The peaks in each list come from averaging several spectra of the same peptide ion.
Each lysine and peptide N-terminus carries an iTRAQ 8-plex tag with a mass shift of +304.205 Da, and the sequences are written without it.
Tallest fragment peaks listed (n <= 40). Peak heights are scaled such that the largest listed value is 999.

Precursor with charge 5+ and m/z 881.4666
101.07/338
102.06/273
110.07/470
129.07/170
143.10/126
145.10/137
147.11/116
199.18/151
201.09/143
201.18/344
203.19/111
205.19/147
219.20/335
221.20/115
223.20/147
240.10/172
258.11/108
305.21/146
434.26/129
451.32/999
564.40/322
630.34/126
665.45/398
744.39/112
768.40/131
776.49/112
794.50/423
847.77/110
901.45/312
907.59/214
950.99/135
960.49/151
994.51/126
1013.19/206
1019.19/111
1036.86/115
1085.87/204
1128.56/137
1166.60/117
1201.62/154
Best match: ESLEQRPDVEQADVSITEAHVTGTASAEQLIETIK
ID confidence: high, 90%
Close rivals: nothing close
Mods: only the fixed ones
Chemical formula: C174[13C]14H312N50[15N]2O68
Share of listed intensity explained: 67%
Bond coverage: 15 of 34
Taxon: Escherichia coli
Interpreted peaks:
101.07/338 <Imm-Q>
102.06/273 <Imm-E>
110.07/470 <Imm-H>
129.07/170 <unknown>
143.10/126 <unknown>
145.10/137 <unknown>
147.11/116 <unknown>
199.18/151 <unknown>
201.09/143 <int. EA>
201.18/344 <unknown>
203.19/111 <unknown>
205.19/147 <unknown>
219.20/335 <unknown>
221.20/115 <unknown>
223.20/147 <unknown>
240.10/172 <int. EQ-H2O>
258.11/108 <int. EQ>
305.21/146 <tag ion>
434.26/129 <b1+>
451.32/999 <y1+>
564.40/322 <y2+>
630.34/126 <b8++>
665.45/398 <y3+>
744.39/112 <b10++>
768.40/131 <unknown>
776.49/112 <y4-H2O+>
794.50/423 <y4+>
847.77/110 <unknown>
901.45/312 <b13++>
907.59/214 <y5+>
950.99/135 <b14++>
960.49/151 <unknown>
994.51/126 <b15++>
1013.19/206 <unknown>
1019.19/111 <b26+++>
1036.86/115 <unknown>
1085.87/204 <b28+++>
1128.56/137 <b29+++>
1166.60/117 <unknown>
1201.62/154 <b19++>

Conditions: The material is from Escherichia coli. For these spectra the fragmentation method was HCD.